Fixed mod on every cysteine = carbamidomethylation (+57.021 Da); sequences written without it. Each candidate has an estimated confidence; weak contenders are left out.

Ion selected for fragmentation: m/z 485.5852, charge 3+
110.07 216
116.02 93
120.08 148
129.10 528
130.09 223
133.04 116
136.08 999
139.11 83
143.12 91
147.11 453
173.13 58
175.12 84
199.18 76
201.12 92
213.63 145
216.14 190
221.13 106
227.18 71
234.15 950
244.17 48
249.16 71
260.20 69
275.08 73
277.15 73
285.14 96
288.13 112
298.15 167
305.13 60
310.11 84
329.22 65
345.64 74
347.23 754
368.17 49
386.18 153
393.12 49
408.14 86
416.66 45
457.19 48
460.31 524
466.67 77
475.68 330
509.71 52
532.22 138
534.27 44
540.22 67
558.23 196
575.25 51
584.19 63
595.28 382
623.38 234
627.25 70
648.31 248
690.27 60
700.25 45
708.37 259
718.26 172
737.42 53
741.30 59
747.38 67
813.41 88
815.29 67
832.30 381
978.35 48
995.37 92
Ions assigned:
147.11 y1 +K
260.20 y2 +L
534.27 y4 +CN
648.31 y5 +N
747.38 y6 +V
595.28 b5
298.15 b5^2+
708.37 b6 +I
129.10 y1-H2O
130.09 y1-NH3
133.04 imm C(cam)
Peptide call: PRPEDIVNCNLK
ID confidence: 99%
Mods: only the fixed ones
Calculated monoisotopic mass: 1453.7347 Da
Precursor mass error: -0.7 ppm
Species: Danio rerio
Precursor neutral mass: 1453.734 Da
Order taken from the database: P1-D5, C9-N10

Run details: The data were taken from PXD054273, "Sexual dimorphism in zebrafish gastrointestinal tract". Sample source (organism): Danio rerio. Digestion was done with trypsin. Recorded with HCD fragmentation (instrument: Q Exactive HF).